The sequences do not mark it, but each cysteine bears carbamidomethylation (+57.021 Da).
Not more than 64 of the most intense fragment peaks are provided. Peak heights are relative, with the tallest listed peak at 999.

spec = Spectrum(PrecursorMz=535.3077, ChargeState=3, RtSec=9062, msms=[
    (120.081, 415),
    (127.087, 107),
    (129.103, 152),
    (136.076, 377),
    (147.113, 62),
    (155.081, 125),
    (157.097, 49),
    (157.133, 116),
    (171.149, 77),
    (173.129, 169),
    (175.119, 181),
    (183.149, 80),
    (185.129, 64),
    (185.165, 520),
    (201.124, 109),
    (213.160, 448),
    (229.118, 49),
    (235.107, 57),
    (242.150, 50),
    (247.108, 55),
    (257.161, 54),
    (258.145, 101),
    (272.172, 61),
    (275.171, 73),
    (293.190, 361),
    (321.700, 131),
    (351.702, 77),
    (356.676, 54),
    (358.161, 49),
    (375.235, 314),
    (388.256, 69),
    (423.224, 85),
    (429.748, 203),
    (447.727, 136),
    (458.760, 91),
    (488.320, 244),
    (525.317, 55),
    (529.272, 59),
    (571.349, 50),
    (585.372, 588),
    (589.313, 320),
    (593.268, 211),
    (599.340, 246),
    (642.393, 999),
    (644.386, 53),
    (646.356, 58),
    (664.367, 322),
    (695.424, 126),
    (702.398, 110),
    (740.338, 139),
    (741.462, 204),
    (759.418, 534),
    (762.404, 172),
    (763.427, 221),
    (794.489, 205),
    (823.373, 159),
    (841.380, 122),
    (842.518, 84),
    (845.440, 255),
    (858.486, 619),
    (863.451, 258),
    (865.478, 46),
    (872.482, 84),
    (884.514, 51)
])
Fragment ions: 175.119 y1 +R, 375.235 y3 +TV, 488.320 y4 +I, 585.372 y5 +P, 293.190 y5^2, 642.393 y6 +G, 321.700 y6^2, 741.462 y7 +V, 842.518 y8 +T, 599.340 b5, 762.404 b6 +Y, 863.451 b7 +T, 257.161 y2-NH3, 845.440 b7-H2O, 423.224 b7-H2O^2, 571.349 a5, 258.145 int(TVG), 358.161 int(LDE), 136.076 imm(Y)
Sequence: KLDEIYTVGPITVR [99%]
Modified residues: none; Elemental formula: C73H122N18O22; Mass error: +2.0 ppm; Explained intensity: 41%; Cleavages seen: 8 of 13; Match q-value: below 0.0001; Neutral mass: 1602.901 Da
Another precursor seems to contribute: YRGSEFTVEFLQK [z=3] - 147.113 y1, 275.171 y2, 388.256 y3, 593.268 b5, 664.367 y5, 740.338 b6, 841.380 b7

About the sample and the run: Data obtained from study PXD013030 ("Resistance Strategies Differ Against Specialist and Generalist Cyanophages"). Proteins extracted in 2% SDC with sonication, reduced, alkylated and digested twice with trypsin, desalted on C18 tips; label-free reverse-phase nanoLC (180 min gradient) on a Q Exactive Plus, positive mode, top-10 HCD. Recorded for this sample: organism: Synechococcus; treatment: cyanophage infection. Proteolysis was carried out with trypsin. Fragmentation: HCD.